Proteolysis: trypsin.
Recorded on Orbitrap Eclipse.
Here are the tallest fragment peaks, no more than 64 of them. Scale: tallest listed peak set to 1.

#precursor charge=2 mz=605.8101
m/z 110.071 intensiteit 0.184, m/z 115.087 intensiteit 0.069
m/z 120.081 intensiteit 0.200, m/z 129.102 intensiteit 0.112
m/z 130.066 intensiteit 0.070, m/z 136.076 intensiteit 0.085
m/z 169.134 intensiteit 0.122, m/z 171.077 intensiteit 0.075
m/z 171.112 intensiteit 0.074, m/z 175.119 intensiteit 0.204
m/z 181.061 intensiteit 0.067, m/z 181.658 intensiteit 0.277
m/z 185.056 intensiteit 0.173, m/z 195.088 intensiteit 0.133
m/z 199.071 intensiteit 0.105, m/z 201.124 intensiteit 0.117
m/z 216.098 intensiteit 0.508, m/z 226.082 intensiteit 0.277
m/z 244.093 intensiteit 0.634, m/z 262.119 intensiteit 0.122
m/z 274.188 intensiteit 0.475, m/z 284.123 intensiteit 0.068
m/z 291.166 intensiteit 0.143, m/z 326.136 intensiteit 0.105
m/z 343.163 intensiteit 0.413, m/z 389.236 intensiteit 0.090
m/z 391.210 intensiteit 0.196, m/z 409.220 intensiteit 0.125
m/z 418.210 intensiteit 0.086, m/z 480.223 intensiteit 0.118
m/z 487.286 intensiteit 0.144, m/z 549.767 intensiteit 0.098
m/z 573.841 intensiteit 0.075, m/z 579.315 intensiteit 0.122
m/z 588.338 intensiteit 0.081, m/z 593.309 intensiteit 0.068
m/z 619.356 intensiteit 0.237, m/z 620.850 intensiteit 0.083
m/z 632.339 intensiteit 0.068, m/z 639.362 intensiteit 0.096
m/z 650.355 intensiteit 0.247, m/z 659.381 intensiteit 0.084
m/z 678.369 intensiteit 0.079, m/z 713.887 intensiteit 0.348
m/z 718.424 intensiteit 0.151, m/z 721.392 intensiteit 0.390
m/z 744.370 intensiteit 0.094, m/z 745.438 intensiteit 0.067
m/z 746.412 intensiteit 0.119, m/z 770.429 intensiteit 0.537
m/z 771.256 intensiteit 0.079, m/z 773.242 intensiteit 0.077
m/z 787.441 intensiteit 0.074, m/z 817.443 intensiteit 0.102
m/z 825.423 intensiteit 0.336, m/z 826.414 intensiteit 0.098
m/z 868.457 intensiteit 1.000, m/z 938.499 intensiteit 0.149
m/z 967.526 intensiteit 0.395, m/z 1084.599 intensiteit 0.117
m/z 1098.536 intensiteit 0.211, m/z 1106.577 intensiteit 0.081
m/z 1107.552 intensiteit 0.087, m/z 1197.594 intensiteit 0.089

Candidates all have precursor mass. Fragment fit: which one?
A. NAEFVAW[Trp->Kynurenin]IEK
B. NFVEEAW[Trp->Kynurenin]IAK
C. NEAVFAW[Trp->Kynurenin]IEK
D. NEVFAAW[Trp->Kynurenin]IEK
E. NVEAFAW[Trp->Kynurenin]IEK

D = NEVFAAW[Trp->Kynurenin]IEK. Matching b and y ions: 3 for A, 2 for B, 5 for C, 8 for D and 5 for E.

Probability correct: 90%
Ions assigned:
mz,ion
120.08,imm F
129.10,y1-H2O+
216.10,a2+
226.08,b2-H2O+
244.09,b2+
326.14,b3-NH3+
343.16,b3+
389.24,y3+
480.22,int. FAAW[Trp->Kynurenin]
579.32,y4+
632.34,y5-H2O+
650.36,y5+
721.39,y6+
868.46,y7+
967.53,y8+